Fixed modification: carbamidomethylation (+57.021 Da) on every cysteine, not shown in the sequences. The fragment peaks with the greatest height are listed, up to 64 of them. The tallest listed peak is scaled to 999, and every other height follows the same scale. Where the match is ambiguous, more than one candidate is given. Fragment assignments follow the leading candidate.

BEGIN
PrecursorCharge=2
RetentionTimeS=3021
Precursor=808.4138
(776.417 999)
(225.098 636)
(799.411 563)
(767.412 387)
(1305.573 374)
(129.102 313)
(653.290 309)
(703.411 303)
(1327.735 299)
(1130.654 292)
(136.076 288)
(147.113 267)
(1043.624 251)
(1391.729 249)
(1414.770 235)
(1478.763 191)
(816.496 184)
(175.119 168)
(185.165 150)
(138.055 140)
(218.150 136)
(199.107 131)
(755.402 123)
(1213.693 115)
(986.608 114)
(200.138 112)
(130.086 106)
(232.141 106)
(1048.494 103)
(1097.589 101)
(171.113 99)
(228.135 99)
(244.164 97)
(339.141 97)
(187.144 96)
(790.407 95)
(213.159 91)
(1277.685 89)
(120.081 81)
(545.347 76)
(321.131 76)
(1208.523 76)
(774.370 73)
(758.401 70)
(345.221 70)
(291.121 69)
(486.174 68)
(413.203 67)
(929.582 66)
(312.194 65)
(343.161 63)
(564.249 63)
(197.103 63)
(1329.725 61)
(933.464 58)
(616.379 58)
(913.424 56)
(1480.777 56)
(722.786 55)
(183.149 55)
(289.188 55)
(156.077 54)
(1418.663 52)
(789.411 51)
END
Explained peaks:
- y1, 175.119
- a2, 197.103
- b2, 225.098
- internal GGL, 228.135
- y2, 232.141
- b3-H2O, 321.131
- b3, 339.141
- y3, 345.221
- b4, 486.174
- y5, 545.347
- y6, 616.379
- y7, 703.411
- prec-CH4SO++, 776.417
- prec-H2O++, 799.411
- y8, 816.496
- b9, 913.424
- y9, 929.582
- y10, 986.608
- y11, 1043.624
- y12, 1130.654
- y13-CH4SO, 1213.693
- y13, 1277.685
- y14-CH4SO, 1327.735
- y14, 1391.729
- y15-CH4SO, 1414.770
- y15, 1478.763
Top hit: HSNM[+15.9949]SGGLISASLLGR
Confidence in the match: 0.99
Elemental formula: C66H114N22O23S; Precursor error: -1.1 ppm; Explained intensity: 54%; Protein match: Biotinidase (A0A8C4ELY3); Residues: 511-526; Species: Dicentrarchus labrax; Neutral mass: 1614.813 Da; Stretches of unproven order: S12-L13

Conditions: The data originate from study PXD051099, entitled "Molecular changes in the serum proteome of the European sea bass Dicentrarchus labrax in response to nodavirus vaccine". The sample was prepared from Dicentrarchus labrax. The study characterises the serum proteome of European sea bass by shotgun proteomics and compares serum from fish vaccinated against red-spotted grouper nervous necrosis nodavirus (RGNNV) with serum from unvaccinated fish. Sample details: material: blood serum. The protease used was trypsin. Acquisition instrument: Orbitrap Exploris 480.